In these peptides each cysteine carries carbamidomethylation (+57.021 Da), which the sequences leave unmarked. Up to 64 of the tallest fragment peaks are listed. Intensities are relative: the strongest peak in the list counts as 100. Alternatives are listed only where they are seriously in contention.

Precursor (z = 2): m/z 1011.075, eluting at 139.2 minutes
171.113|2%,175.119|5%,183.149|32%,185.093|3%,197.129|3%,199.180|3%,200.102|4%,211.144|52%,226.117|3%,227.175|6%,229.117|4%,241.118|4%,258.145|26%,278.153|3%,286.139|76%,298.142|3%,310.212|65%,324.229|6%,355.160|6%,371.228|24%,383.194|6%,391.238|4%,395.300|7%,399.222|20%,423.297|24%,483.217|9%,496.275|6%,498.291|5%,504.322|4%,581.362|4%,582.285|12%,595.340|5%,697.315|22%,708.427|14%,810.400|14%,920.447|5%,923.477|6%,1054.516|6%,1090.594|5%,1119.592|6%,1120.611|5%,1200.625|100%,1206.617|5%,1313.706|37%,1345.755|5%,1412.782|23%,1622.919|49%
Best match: N[Deamidated]GILPIVLPQEQVDILMK (confidence 60%); alternatively N[Deamidated]GILPIVLPQEQVDLLMK (confidence 30%)
Assignments for the first candidate:
171.113|2% (int GI),175.119|5% (n/a),183.149|32% (int LP-CO),185.093|3% (n/a),197.129|3% (n/a),199.180|3% (int IL-CO),200.102|4% (n/a),211.144|52% (int LP),226.117|3% (int PQ),227.175|6% (int IL),229.117|4% (int DI),241.118|4% (n/a),258.145|26% (a3+),278.153|3% (y2+),286.139|76% (b3+),298.142|3% (n/a),310.212|65% (int PIV),324.229|6% (int ILP),355.160|6% (int PQE),371.228|24% (a4+),383.194|6% (n/a),391.238|4% (y3+),395.300|7% (n/a),399.222|20% (b4+),423.297|24% (int LPIV),483.217|9% (int PQEQ),496.275|6% (b5+),498.291|5% (n/a),504.322|4% (y4+),581.362|4% (n/a),582.285|12% (int PQEQV),595.340|5% (n/a),697.315|22% (int PQEQVD),708.427|14% (b7+),810.400|14% (n/a),920.447|5% (n/a),923.477|6% (n/a),1054.516|6% (n/a),1090.594|5% (n/a),1119.592|6% (n/a),1120.611|5% (n/a),1200.625|100% (y10+),1206.617|5% (n/a),1313.706|37% (y11+),1345.755|5% (n/a),1412.782|23% (y12+),1622.919|49% (y14+)

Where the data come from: Species listed for the study: Alteromonas macleodii and Ruegeria pomeroyi DSS-3. Sample details: strain: DSS-3; material: cells; medium: acetate. Digestion was done with trypsin. Run on Orbitrap Fusion.